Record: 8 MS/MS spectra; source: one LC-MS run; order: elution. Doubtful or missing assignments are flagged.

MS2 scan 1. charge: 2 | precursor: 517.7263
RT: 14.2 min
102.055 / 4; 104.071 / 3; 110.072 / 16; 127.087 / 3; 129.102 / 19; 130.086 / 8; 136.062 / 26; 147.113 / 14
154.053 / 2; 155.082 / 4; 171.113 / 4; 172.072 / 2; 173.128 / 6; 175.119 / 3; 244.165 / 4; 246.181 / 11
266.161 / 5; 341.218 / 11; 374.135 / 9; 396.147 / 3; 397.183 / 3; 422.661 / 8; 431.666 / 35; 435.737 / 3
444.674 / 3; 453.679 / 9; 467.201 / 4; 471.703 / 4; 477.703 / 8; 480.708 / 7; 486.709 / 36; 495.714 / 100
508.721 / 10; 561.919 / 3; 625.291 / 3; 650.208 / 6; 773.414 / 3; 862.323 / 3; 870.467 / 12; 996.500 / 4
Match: TPPSSGEPPK + a calcium ion in place of two protons (+37.947 Da) (site open)
Conf.: uncertain
Ions assigned:
129.10 → y1-H2O
130.09 → y1-NH3
147.11 → y1
171.11 → a2
244.17 → y2
341.22 → y3
467.20 → y9^2
508.72 → prec-H2O^2

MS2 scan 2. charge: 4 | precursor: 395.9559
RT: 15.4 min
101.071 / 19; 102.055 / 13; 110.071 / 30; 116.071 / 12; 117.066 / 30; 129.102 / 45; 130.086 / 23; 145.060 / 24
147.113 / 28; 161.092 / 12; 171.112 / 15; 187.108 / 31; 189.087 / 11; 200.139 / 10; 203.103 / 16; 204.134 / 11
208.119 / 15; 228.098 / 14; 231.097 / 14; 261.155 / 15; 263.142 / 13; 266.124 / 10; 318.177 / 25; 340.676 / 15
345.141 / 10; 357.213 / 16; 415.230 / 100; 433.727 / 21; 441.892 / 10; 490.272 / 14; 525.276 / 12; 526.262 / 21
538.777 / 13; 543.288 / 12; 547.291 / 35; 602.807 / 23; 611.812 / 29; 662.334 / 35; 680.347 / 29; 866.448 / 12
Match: IGSTENLK[+58.0055]HQPGGGK
Conf.: favoured
Ions assigned:
101.07 → Q immonium
102.06 → E immonium
110.07 → H immonium
117.07 → int. GS-CO
129.10 → y1-H2O
130.09 → y1-NH3
145.06 → int. GS
147.11 → y1
161.09 → int. ST-CO
171.11 → b2
187.11 → y2-NH3
189.09 → int. ST
203.10 → int. TE-CO
204.13 → y2
208.12 → y5^2
231.10 → int. TE
261.16 → y3
266.12 → int. HQ
318.18 → y4
340.68 → y7^2
345.14 → int. TEN
415.23 → y5
433.73 → y8^2
441.89 → y12^3
490.27 → y9^2
526.26 → y6-NH3
538.78 → y10-NH3^2
543.29 → y6
547.29 → y10^2
602.81 → y11-H2O^2
611.81 → y11^2
662.33 → y12^2
680.35 → y7
866.45 → y8

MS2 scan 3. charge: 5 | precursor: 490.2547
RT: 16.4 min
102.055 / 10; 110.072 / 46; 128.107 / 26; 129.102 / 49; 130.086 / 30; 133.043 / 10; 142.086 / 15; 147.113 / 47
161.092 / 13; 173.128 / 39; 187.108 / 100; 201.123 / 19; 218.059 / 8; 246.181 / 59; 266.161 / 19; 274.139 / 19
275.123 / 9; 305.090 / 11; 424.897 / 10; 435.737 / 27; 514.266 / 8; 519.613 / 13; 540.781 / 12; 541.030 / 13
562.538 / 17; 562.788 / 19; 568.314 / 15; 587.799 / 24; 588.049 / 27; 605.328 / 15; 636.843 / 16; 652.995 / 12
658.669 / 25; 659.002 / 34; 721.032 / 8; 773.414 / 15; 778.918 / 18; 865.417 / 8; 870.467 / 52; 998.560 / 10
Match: VTSK[+58.0055]C[+57.0215]GSLGNIHHKPGGGQVEVK
Conf.: favoured
Ions assigned:
102.06 → E immonium
110.07 → H immonium
129.10 → y1-H2O
130.09 → y1-NH3
133.04 → C(cam) immonium
147.11 → y1
173.13 → a2
201.12 → b2
218.06 → int. C[+57.0215]G
246.18 → y2
266.16 → int. HK
274.14 → int. SK[+58.0055]
275.12 → int. HH
305.09 → int. C[+57.0215]GS
424.90 → y12^3
435.74 → y9^2
519.61 → y15^3
568.31 → y11^2
605.33 → y18^3
636.84 → y12^2
773.41 → y8
778.92 → y15^2
870.47 → y9
998.56 → y10

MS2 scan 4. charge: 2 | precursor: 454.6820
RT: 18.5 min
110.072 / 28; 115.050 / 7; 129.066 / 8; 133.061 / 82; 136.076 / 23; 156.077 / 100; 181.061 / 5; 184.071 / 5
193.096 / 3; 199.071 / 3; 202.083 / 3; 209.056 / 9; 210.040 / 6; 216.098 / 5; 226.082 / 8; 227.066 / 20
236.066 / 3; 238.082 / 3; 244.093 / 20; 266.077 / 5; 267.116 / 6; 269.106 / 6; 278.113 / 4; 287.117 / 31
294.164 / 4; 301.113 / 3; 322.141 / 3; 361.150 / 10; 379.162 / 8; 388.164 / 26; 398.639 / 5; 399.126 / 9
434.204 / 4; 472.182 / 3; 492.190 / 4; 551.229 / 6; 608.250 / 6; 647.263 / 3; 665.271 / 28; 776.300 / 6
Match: DQGGYTMH
Conf.: secure
Mass error: +0.0 ppm
Explained intensity: 67%
Ions assigned:
110.07 → H immonium
115.05 → int. GG
136.08 → Y immonium
156.08 → y1
216.10 → a2
226.08 → b2-H2O
227.07 → b2-NH3
244.09 → b2
267.12 → y4-H2O^2
269.11 → y2-H2O
278.11 → int. GGY
287.12 → y2
301.11 → b3
322.14 → int. GYT
379.16 → int. GGYT
388.16 → y3
551.23 → y4
608.25 → y5
647.26 → y6-H2O
665.27 → y6
776.30 → y7-NH3

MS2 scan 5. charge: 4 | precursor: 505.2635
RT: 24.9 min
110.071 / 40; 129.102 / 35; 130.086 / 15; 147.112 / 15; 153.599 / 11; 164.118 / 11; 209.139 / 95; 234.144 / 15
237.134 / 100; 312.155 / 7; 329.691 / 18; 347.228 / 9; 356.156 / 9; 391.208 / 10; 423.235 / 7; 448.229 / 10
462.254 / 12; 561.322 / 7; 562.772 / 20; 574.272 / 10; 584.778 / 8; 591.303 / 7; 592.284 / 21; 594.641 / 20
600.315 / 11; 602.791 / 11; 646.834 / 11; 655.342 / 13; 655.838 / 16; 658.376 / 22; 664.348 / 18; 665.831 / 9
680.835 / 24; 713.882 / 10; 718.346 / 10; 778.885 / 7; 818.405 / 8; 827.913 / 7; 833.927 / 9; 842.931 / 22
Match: unassigned

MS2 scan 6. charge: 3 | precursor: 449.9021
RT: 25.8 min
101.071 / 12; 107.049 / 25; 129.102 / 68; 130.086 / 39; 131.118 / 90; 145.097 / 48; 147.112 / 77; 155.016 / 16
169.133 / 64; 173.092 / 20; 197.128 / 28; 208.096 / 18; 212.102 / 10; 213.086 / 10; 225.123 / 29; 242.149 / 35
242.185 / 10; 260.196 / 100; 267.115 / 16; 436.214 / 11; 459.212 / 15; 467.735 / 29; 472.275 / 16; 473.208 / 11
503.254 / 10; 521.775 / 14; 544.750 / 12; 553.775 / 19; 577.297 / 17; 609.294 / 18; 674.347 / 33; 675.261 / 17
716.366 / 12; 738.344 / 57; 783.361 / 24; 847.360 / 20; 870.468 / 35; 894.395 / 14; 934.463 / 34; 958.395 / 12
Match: LQTAPVPM[+15.9949]PDLK plus a sodium ion in place of a proton (+21.982 Da), site not determined
Conf.: probable
Ions assigned:
101.07 → Q immonium
129.10 → y1-H2O
130.09 → y1-NH3
147.11 → y1
225.12 → b2-NH3
242.15 → b2
242.19 → y2-H2O
260.20 → y2
467.74 → y8^2
503.25 → y9^2
521.78 → y10-CH4SO^2
553.78 → y10^2
577.30 → y5-CH4SO
609.29 → y11-NH3^2
674.35 → prec^2
738.34 → y6
870.47 → y8-CH4SO
934.46 → y8

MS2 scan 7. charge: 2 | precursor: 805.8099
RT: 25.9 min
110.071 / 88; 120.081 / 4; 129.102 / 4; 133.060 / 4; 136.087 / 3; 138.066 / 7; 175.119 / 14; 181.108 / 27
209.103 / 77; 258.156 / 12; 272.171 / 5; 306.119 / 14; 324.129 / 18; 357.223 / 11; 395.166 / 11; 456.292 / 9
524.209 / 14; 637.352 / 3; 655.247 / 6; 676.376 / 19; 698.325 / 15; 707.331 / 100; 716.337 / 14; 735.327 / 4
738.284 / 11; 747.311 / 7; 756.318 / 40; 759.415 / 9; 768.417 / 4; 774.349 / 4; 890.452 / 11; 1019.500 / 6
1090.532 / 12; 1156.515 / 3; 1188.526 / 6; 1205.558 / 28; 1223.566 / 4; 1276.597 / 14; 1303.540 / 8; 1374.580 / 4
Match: HADAEMT[+79.9663]GYVVT[+79.9663]R isolated at M+1
Conf.: secure
Explained intensity: 59%
Ions assigned:
110.07 → H immonium
175.12 → y1
181.11 → a2
209.10 → b2
258.16 → y2-H3PO4
306.12 → b3-H2O
324.13 → b3
357.22 → y3-H3PO4
395.17 → b4
456.29 → y4-H3PO4
524.21 → b5
655.25 → b6
676.38 → y6-H3PO4
738.28 → b7-H3PO4
756.32 → prec-H3PO4^2
774.35 → y6
1156.52 → b11-H3PO4
1303.54 → y11-H3PO4
1374.58 → y12-H3PO4

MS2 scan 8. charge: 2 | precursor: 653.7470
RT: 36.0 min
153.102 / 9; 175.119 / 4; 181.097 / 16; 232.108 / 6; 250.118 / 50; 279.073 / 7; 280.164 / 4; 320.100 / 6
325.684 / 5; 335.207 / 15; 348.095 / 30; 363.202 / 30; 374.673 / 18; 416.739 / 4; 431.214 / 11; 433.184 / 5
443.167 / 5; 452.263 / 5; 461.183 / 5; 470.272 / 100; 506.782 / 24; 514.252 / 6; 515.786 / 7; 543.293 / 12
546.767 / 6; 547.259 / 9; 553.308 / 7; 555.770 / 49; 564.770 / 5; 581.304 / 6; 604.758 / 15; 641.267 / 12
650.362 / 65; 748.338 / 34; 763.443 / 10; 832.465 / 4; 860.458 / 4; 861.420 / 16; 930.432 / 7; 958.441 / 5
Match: T[+79.9663]PS[+79.9663]LPT[+79.9663]PPTR
Conf.: secure
Mass error: -1.1 ppm
Explained intensity: 55%
Ions assigned:
175.12 → y1
181.10 → b2-H3PO4
279.07 → b2
325.68 → y6-H3PO4^2
348.10 → b3-H3PO4
374.67 → y6^2
431.21 → y7^2
452.26 → y4-H2O
461.18 → b4-H3PO4
470.27 → y4
514.25 → y9-H3PO4^2
553.31 → y5-H3PO4
604.76 → prec-H3PO4^2
650.36 → y6-H3PO4
748.34 → y6
763.44 → y7-H3PO4
861.42 → y7

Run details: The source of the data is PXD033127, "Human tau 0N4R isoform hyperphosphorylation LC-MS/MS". The biological source of the sample is Homo sapiens. Recombinant human tau 0N4R was phosphorylated in vitro by PKA followed by either GSK-3beta or SAPK4 to produce hyperphosphorylated tau. Phosphorylation sites were mapped by LC-MS/MS in three independent experiments for each kinase combination. Conditions of this sample: material: recombinant tau 0N4R protein; genotype: wild type tau; treatment: PKA then SAPK4 phosphorylation. Protease used: trypsin. The instrument used was Q Exactive.